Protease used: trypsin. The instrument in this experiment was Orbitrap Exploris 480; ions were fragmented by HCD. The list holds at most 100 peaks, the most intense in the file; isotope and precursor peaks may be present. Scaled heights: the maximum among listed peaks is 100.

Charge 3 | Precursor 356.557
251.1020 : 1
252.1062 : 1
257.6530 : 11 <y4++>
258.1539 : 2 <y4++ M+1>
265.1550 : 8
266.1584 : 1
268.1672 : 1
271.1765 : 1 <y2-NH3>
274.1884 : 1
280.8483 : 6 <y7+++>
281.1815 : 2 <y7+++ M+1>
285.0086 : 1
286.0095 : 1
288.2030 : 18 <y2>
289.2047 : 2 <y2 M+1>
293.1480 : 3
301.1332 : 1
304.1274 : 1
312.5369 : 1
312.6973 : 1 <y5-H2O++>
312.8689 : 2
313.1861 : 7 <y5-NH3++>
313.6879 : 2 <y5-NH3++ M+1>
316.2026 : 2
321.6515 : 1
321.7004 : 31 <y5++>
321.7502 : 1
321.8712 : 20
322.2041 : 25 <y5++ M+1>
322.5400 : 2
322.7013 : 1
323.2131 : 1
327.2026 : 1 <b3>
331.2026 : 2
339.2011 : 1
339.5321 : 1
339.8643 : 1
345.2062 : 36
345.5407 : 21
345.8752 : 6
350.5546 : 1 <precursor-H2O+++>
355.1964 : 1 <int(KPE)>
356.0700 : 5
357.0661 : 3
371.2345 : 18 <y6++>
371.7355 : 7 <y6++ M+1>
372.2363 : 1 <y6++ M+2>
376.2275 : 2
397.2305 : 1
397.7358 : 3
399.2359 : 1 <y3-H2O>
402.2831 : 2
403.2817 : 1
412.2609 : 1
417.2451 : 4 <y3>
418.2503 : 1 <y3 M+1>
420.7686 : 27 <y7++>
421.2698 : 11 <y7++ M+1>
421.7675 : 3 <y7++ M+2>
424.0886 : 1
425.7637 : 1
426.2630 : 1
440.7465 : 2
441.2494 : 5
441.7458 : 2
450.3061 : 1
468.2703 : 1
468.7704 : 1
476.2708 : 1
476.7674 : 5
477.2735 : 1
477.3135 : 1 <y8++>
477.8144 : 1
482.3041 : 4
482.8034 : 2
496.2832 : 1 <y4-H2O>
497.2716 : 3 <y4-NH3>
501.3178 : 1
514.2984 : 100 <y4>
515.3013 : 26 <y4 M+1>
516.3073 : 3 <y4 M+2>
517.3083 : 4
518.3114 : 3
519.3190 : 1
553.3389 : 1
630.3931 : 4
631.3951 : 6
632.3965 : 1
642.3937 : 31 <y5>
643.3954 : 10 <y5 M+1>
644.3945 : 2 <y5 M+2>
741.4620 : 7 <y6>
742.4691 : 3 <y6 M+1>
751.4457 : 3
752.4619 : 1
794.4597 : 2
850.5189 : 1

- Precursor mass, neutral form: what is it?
  The neutral mass is 1066.649 Da, from (m/z − 1.00728) × 3.

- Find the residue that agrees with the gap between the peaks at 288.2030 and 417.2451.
  That is a gap of 129.0421, so it matches glutamate (E) (residue mass 129.0426).

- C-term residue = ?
  R, arginine.

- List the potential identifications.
  NIVVKPELR - near certain